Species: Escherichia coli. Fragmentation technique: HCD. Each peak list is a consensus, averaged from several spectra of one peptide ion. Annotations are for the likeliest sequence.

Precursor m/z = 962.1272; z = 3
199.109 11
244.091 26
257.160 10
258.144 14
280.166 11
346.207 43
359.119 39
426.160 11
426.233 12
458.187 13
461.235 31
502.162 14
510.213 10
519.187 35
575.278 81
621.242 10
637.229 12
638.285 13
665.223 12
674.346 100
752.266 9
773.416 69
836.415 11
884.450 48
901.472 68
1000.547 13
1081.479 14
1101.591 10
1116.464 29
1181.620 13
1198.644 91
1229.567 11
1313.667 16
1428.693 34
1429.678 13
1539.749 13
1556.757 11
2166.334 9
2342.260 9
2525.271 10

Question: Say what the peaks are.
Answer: 346.21: y3 | 461.24: y4 | 575.28: y5 | 674.35: y6 | 773.42: y7 | 901.47: y8 | 1000.55: y9 | 1101.59: y10 | 1198.64: y11 | 1313.67: y12 | 1428.69: y13 | 1556.76: y14 | 519.19: b5 | 1116.46: b10 | 257.16: y2-H2O | 258.14: y2-NH3 | 884.45: y8-NH3 | 1181.62: y11-NH3 | 502.16: b5-NH3 | 665.22: b6-NH3 | 199.11: int PT | 244.09: int QD | 359.12: int QDD | 426.23: int PTVQ | 458.19: int VQDD | 1429.68: y13 M+1

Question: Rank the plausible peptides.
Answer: SADNMYSYLALVQDDPTVQVVNN[Deamidated]AQK
Confidence: 98%

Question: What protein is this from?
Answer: 2',3'-cyclic-nucleotide 2'-phosphodiesterase/3'-nucleotidase (cpdB, P08331), residues 359 to 384.

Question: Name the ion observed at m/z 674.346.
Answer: The identity of the m/z 674.346 peak is y6: the last 6 residues (VNNAQK), charge 1+.